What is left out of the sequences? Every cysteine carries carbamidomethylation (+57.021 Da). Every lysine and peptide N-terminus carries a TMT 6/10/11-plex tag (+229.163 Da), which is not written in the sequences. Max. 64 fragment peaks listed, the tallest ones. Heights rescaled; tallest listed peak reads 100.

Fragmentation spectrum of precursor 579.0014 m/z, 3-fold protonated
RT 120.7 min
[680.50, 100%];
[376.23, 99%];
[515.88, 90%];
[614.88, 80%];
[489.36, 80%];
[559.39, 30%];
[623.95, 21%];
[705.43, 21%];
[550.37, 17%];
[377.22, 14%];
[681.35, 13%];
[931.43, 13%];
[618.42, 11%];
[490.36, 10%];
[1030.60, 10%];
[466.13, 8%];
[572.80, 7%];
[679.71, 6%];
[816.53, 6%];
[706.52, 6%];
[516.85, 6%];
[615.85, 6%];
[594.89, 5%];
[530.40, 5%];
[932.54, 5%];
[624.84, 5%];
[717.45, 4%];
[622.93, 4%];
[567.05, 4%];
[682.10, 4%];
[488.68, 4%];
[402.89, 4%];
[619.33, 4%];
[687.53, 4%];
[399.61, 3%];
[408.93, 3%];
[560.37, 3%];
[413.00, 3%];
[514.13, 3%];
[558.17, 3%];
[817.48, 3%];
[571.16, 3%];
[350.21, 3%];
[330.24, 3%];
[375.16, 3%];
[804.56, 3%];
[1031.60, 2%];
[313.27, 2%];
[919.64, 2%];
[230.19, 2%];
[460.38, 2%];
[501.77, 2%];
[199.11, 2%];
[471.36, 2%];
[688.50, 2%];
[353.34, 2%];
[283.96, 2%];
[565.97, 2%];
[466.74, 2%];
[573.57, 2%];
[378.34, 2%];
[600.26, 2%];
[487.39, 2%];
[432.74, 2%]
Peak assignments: y1 = 376.23, y1 M+1 = 377.22, b6++ = 408.93, y6++ = 460.38, b7++ = 466.13, y2-H2O = 471.36, y2 = 489.36, y2 M+1 = 490.36, b8++ = 515.88, b9-H2O++ = 550.37, b9++ or b3 = 559.39, b10-H2O++ = 614.88, y3 = 618.42, y3 M+1 = 619.33, b10++ = 623.95, b11++ = 680.50, y4-H2O = 687.53, y4 = 705.43, y4 M+1 = 706.52, b5 = 717.45, y5 = 804.56, b6 = 816.53, b6 M+1 = 817.48, y6 = 919.64, b7 = 931.43, b7 M+1 = 932.54, b8 = 1030.60, b8 M+1 = 1031.60
Interpretation: SIEASVDVSELK
Certainty: 0.99
PTMs: only the fixed ones
Chemical formula: C70[13C]8H133N15[15N]2O26
Precursor error: +0.4 ppm
Cleavages seen: 7 of 11
Protein match: Protein AHNAK2 (AHNAK2, Q8IVF2)
Residues: 2831-2842
Species: Homo sapiens
Residues the ladder does not order: S1-S5

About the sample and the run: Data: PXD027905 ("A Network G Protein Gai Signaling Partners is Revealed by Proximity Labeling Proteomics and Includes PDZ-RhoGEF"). Sample origin: Homo sapiens. Proteolysis: trypsin. Which instrument and fragmentation? Orbitrap Fusion and CID. Low-resolution MS/MS; allow 0.5 m/z on fragment masses.